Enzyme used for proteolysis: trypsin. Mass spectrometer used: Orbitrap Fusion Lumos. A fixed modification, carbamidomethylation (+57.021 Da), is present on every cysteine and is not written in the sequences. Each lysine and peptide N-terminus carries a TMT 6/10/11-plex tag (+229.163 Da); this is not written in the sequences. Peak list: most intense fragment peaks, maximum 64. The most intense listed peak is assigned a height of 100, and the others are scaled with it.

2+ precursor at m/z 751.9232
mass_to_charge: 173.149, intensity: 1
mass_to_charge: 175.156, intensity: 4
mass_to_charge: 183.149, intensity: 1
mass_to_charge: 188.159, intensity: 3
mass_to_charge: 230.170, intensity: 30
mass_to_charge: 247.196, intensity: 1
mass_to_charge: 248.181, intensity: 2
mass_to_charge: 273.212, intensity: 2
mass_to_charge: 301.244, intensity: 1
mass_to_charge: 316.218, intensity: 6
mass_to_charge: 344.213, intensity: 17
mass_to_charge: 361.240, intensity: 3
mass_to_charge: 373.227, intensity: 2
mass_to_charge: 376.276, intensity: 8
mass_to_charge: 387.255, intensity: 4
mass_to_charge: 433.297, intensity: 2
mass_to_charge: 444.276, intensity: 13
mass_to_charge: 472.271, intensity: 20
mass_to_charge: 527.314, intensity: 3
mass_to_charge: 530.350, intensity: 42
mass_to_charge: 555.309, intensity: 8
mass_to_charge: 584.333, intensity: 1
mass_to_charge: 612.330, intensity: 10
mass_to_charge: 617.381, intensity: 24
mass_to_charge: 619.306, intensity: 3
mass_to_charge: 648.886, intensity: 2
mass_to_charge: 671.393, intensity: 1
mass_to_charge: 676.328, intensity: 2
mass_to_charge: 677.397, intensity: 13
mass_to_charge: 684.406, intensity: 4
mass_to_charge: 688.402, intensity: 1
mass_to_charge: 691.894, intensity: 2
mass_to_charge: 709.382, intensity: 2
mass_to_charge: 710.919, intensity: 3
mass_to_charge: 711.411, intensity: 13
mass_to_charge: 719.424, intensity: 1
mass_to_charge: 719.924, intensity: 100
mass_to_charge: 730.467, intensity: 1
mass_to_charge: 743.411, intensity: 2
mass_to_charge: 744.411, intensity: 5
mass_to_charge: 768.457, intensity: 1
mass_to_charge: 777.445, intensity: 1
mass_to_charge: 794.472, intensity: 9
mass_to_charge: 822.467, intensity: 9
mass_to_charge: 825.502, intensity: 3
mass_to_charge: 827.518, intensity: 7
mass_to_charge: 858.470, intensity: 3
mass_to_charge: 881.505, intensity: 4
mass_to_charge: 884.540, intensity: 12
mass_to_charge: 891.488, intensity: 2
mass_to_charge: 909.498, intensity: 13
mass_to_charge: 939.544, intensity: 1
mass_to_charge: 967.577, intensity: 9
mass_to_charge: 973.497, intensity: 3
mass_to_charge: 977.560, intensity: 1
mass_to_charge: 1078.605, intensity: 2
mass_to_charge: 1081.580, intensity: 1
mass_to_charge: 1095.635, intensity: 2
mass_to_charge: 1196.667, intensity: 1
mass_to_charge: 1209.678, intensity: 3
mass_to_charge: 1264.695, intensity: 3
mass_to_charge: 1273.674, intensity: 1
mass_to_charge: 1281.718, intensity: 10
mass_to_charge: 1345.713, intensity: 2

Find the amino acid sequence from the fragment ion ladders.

Precursor at m/z 751.9232 and 2+, hence neutral mass 1501.832 Da.

y series, C-terminal residue first, counted from water plus a proton (19.018):
y1 376.276: +357.258 = K(+229.16)
y2 433.297: +57.021 = G
y3 530.350: +97.053 = P
y4 617.381: +87.031 = S
y5 730.467: +113.086 = L/I
y6 827.518: +97.051 = P
y7 884.540: +57.022 = G
The gap from the last y ion to the whole peptide (MH+) is 618.30, which corresponds to unidentified residues

b ladder from the N-terminus, baseline proton = 1.007:
b1 344.213: +343.206 = N with the terminal +229.16
b2 472.271: +128.058 = Q
b3 619.306: +147.035 = M(+15.99)
b4 676.328: +57.022 = G
b? 973.497: +297.169 = unidentified residues
Going from the last b ion to the whole peptide (MH+ minus water): 511.33 = unidentified residues

Assigned peptide NQM(ox)GPISPGK, theoretical mass 1501.833 Da. The masses do not tell L from I, so that choice is not read from the ladders.

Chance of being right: 0.99
Fragment ions: y1 = 376.276 | y2 = 433.297 | y3 = 530.350 | y4 = 617.381 | y5 = 730.467 | y6 = 827.518 | y7 = 884.540 | b1 = 344.213 | b2 = 472.271 | b3 = 619.306 | b4 = 676.328 | b7 = 973.497 | y8-CH4SO = 967.577 | y9-CH4SO = 1095.635 | b3-CH4SO = 555.309 | b4-CH4SO = 612.330 | b5-CH4SO = 709.382 | b6-CH4SO = 822.467 | b7-CH4SO = 909.498 | a1 = 316.218 | a2 = 444.276 | parent-CH4SO++ = 719.924 | parent-NH3++ = 743.411 | tag ion = 230.170